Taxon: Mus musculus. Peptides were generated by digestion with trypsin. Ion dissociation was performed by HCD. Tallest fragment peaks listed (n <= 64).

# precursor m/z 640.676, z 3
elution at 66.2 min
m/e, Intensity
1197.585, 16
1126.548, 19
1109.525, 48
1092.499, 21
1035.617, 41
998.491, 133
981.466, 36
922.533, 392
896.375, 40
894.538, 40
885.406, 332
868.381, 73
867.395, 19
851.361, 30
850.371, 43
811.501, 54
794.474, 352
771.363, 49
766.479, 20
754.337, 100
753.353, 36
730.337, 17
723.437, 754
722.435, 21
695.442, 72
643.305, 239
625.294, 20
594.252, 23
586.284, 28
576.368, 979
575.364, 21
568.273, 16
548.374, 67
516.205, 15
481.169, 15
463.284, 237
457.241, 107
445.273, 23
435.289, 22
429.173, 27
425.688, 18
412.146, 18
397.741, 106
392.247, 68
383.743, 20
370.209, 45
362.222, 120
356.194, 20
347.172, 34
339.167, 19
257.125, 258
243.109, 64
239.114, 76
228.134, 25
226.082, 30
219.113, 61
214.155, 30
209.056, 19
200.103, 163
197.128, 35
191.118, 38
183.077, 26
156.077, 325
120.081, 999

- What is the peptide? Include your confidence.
  (tmtpro)-SALFAQINQGESITH (0.99)

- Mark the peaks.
  120.081: immonium F
576.368: b3
723.437: b4
922.533: b6
794.474: b5
885.406: y8
156.077: y1
257.125: y2
643.305: y6
463.284: b2
200.103: internal AQ
998.491: y9
457.241: y4
754.337: y7-NH3
239.114: y2-H2O
868.381: y8-NH3
695.442: a4
392.247: b1
548.374: a3
243.109: internal NQ
219.113: internal FA
771.363: y7
1109.525: y10-NH3
370.209: y3
1035.617: b7
894.538: a6
191.118: internal FA-CO
981.466: y9-NH3
753.353: y7-H2O
347.172: internal FAQ
586.284: y5
429.173: internal NQGE
228.134: internal IN
445.273: b2-H2O
435.289: a2
766.479: a5
625.294: y6-H2O
356.194: internal QIN
867.395: y8-H2O
1126.548: y10
568.273: y5-H2O
1197.585: y11